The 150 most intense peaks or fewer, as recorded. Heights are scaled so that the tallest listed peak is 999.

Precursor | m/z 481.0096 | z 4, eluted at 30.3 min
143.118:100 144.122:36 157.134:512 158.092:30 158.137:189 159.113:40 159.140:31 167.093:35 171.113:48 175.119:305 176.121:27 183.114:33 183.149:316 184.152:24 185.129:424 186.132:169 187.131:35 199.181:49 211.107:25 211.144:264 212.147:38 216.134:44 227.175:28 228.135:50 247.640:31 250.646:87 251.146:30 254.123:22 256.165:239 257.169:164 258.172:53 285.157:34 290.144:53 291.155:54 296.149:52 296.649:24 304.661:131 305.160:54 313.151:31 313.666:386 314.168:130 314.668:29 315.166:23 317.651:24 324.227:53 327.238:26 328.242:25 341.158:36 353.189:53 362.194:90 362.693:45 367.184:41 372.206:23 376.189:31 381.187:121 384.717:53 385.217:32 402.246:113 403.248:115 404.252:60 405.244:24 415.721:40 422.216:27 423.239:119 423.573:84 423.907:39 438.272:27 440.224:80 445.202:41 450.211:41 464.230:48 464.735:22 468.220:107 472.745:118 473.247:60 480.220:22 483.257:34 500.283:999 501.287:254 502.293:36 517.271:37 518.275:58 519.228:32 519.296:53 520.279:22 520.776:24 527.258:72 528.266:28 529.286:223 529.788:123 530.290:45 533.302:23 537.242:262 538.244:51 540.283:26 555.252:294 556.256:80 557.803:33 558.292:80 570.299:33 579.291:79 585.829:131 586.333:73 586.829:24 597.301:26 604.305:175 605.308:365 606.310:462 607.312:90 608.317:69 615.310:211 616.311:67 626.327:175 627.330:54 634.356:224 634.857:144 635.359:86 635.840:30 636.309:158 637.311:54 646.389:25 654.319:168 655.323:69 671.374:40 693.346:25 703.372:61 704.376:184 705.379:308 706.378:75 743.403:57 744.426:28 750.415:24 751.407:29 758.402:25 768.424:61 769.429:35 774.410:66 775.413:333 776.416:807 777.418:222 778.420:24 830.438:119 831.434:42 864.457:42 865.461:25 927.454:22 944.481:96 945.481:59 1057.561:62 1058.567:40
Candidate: (cam)-SVHSSVPLLNSKDPIDR
ID confidence: about even
Also possible: SVH(cam)SSVPLLNSKDPIDR [less likely]
Positional isomers that this scan does not fully resolve.
Neutral mass: 1920.009 Da
Peak annotations (top candidate): y4 at 500.283, y1 at 175.119, b5 at 555.252, b5-H2O at 537.242, y4+i at 501.287, y11(2+) at 634.356, y9(2+) at 529.286, y5 at 615.310, a6 at 626.327, b6 at 654.319, b6-H2O at 636.309, y11(2+)+i at 634.857, y10(2+) at 585.829, y9(2+)+i at 529.788, b3 at 381.187, y11(3+) at 423.239, y7 at 830.438, y8(2+) at 472.745, b4 at 468.220, y8 at 944.481, y4(2+) at 250.646, y11(2+)+2i at 635.359, y11(3+)+i at 423.573, a4 at 440.224, b5+i at 556.256, y10(2+)+i at 586.333, a5 at 527.258, b6+i at 655.323, y5+i at 616.311, y9 at 1057.561, y8(2+)+i at 473.247, y8+i at 945.481, y6 at 743.403, b6-H2O+i at 637.311, a6+i at 627.330, y2 at 290.144, y9(3+) at 353.189, int. PLL at 324.227, b5-H2O+i at 538.244, y8-NH3(2+) at 464.230, y9(2+)+2i at 530.290, a2 at 216.134, y7+i at 831.434, b8 at 864.457, b4-H2O at 450.211, int. NSKD at 445.202, b7-H2O(2+) at 367.184, y7(2+) at 415.721, y9+i at 1058.567, y11(3+)+2i at 423.907, y4+2i at 502.293, y4-NH3 at 483.257, y3-H2O at 385.217, b7(2+) at 376.189, y1-NH3 at 158.092, y4(2+)+i at 251.146, a5+i at 528.266, y1+i at 176.121, int. PLLN at 438.272, y5-H2O at 597.301, b8+i at 865.461, y9-NH3(2+) at 520.776, y6(2+) at 372.206, int. LNS at 315.166, y8-NH3 at 927.454, y9-H2O(2+) at 520.279, y8-NH3(2+)+i at 464.735

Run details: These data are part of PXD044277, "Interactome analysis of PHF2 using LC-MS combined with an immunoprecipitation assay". Biological source: Homo sapiens. Conditions of this sample: strain: HepG2; material: cells; genotype: overexpression of Flag/SBP-tagged PHF2; extract: streptavidin affinity pull-down; treatment: bait: Flag/SBP-PHF2. Protein cleavage by trypsin. Fragment spectra were generated by HCD and measured on Q Exactive.